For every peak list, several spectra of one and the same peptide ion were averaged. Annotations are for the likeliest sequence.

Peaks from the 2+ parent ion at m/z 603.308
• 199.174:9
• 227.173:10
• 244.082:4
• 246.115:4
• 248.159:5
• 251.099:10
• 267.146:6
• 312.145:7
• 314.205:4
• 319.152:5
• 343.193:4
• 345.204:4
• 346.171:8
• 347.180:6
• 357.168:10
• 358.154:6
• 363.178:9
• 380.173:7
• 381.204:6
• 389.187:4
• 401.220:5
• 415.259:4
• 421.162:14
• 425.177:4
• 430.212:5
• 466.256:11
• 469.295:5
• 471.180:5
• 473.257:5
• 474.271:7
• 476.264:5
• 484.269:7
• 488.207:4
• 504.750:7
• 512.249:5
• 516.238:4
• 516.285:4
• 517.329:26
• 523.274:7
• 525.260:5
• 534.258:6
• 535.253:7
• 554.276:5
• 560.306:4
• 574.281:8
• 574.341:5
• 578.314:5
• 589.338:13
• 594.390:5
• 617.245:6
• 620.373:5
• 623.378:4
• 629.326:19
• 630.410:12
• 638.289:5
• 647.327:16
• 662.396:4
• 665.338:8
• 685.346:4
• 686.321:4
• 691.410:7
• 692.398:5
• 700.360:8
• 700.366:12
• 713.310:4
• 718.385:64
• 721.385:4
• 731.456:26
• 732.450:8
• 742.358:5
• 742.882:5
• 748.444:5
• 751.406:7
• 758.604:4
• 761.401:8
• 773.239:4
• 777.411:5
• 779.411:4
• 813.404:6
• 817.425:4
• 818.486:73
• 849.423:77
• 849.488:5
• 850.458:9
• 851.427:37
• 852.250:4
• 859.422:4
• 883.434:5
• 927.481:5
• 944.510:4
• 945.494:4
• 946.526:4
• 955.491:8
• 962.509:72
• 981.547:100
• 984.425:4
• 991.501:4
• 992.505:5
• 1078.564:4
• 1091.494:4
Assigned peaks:
244.082 → b2
248.159 → y2
357.168 → b3
363.178 → y3
471.180 → b4-NH3
473.257 → y8-NH3^2
476.264 → y4
488.207 → b4
589.338 → y5
617.245 → b5
700.366 → y6-H2O
713.310 → b6-NH3
718.385 → y6
849.423 → y7
944.510 → y8-H2O
945.494 → y8-NH3
962.509 → y8
Candidate peptides:
- DQLMELLDTK 0.99
Modified residues: none | Elemental formula: C51H88N12O19S | Matched intensity: 29%

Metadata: Sample species: Zea mays. Fragmentation method: CID.